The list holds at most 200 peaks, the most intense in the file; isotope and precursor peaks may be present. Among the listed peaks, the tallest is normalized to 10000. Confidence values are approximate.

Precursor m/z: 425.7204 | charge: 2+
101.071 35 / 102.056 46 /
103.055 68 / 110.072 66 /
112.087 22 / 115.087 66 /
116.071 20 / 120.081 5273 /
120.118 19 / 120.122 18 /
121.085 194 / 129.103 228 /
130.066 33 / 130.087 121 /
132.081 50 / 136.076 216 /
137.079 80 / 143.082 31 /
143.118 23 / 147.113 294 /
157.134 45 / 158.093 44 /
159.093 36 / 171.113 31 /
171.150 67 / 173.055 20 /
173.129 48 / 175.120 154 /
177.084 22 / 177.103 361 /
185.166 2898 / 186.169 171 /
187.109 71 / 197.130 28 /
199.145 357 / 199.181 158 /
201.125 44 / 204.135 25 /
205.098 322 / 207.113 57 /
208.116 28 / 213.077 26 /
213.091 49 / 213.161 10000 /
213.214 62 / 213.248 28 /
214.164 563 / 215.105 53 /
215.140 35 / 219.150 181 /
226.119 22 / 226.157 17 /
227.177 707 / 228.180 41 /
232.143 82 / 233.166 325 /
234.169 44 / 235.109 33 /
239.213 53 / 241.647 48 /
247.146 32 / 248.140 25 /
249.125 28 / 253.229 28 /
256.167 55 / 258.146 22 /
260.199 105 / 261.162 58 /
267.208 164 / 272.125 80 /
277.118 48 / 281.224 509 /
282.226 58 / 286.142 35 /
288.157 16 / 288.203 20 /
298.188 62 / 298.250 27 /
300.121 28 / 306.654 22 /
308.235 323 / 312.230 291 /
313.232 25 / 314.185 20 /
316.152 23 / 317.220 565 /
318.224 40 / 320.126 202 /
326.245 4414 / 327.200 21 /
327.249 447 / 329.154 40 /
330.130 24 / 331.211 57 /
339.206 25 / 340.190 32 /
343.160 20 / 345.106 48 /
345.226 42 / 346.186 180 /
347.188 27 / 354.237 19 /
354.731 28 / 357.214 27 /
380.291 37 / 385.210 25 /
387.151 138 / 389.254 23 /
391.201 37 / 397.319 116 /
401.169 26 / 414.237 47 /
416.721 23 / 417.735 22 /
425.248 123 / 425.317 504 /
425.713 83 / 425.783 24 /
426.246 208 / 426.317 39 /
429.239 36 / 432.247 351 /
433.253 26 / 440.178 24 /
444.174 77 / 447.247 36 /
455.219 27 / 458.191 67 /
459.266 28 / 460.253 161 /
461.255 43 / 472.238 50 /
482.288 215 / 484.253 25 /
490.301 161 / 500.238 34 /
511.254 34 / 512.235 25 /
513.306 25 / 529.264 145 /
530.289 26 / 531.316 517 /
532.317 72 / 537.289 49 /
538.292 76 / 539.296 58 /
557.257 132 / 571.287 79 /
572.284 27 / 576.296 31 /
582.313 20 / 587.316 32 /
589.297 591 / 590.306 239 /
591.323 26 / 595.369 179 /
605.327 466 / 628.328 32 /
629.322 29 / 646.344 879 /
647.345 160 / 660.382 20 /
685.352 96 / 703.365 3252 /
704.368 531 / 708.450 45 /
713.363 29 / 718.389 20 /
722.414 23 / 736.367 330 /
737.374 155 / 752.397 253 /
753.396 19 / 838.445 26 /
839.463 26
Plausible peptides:
#1 FGDVDGLK (confident, 99%)
PTMs: none
Formula: C38H59N9O13
Share of listed intensity explained: 32%
Bond coverage: 7 of 7
Source protein: Acyl-CoA thioester hydrolase (MMP0567, Q6LZQ7)
Observed mass: 849.426 Da
Peak labels: 120.081 = imm(F); 703.365 = y7; 646.344 = y6; 317.220 = y3; 704.368 = y7 isotope; 531.316 = y5; 177.103 = a2; 432.247 = y4; 205.098 = b2; 147.113 = y1; 129.103 = y1-H2O; 320.126 = b3; 121.085 = imm(F) isotope; 647.345 = y6 isotope; 387.151 = GDVD internal; 130.087 = y1-NH3; 260.199 = y2; 685.352 = y7-H2O; 272.125 = GDV internal; 532.317 = y5 isotope; 414.237 = y4-H2O; 318.224 = y3 isotope; 286.142 = DGL internal; 628.328 = y6-H2O; 629.322 = y6-NH3; 433.253 = y4 isotope; 385.210 = VDGL internal; 513.306 = y5-H2O; 330.130 = DVD internal
Apparently also in the isolation window: LFEEVGR (2+, m/z 425.23): 175.120 = y1; 232.143 = y2; 261.162 = b2; 331.211 = y3; 460.253 = y4; 589.297 = y5; 736.367 = y6

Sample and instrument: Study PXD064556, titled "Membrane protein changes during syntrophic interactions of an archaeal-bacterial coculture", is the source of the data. Species listed for the study: Nitratidesulfovibrio vulgaris str. Hildenborough and Methanococcus maripaludis S2. Conditions of this sample: material: whole cells; medium: CCMA medium, anaerobic, 37 °C; time: stationary phase. Protease: trypsin. MS instrument: Orbitrap Exploris 480 | fragmentation: HCD.